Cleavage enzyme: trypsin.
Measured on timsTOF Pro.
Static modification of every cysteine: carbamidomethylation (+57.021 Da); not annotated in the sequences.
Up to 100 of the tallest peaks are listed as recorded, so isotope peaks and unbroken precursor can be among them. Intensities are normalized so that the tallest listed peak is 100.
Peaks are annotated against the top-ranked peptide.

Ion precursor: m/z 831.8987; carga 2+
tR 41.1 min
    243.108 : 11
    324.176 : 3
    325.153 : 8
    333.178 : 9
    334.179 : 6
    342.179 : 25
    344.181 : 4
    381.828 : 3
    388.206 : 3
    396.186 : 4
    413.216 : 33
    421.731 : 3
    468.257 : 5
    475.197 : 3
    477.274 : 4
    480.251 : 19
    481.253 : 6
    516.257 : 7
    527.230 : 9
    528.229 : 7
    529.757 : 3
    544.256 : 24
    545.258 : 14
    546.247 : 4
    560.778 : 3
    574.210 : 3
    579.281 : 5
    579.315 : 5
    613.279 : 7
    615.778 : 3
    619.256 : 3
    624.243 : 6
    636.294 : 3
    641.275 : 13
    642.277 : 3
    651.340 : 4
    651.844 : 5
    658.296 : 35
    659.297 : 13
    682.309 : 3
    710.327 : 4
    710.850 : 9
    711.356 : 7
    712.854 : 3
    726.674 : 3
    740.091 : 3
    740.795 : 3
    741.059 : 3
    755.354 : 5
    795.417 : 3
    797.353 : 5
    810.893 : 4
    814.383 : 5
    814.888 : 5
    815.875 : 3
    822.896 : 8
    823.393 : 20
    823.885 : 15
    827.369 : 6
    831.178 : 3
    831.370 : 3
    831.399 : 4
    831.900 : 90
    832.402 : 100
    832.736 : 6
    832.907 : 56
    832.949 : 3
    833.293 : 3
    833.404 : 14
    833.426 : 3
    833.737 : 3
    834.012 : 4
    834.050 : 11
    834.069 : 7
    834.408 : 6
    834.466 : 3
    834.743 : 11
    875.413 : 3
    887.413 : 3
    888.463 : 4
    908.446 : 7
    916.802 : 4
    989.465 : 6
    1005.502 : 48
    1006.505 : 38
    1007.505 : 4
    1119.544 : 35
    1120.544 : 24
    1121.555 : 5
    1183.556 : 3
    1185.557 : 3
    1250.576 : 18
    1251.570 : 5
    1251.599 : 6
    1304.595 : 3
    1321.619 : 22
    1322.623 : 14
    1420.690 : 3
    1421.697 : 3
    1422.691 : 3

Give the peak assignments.
b2 at 243.108, b3-NH3 at 325.153, y3 at 333.178, b3 at 342.179, b4-NH3 at 396.186, b4 at 413.216, y4 at 480.251, y4 iso1 at 481.253, a5 at 516.257, b5-NH3 at 527.230, b5-NH3 iso1 at 528.229, b5 at 544.256, b5 iso1 at 545.258, y5 at 579.315, b6-NH3 at 641.275, b6-NH3 iso1 at 642.277, b6 at 658.296, b6 iso1 at 659.297, y13²⁺ at 710.850, y13²⁺ iso1 at 711.356, b7 at 755.354, p-H2O²⁺ at 822.896, p-NH3²⁺ at 823.393, p²⁺ at 831.900, p²⁺ iso1 at 832.402, p²⁺ iso2 at 832.907, p²⁺ iso3 at 833.404, y8 at 908.446, y9 at 1005.502, y9 iso1 at 1006.505, y9 iso2 at 1007.505, y10 at 1119.544, y10 iso1 at 1120.544, y10 iso2 at 1121.555, b11 at 1183.556, y11 at 1250.576, y11 iso1 at 1251.570, y12-NH3 at 1304.595, y12 at 1321.619, y12 iso1 at 1322.623, y13 at 1420.690, y13 iso1 at 1421.697, y13 iso2 at 1422.691

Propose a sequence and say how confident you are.
NQVAMNPNNTVFDAK (0.99)

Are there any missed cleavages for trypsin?
Missed sites: 0.

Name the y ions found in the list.
y3, y4, y5, y8, y9, y10, y11, y12 and y13.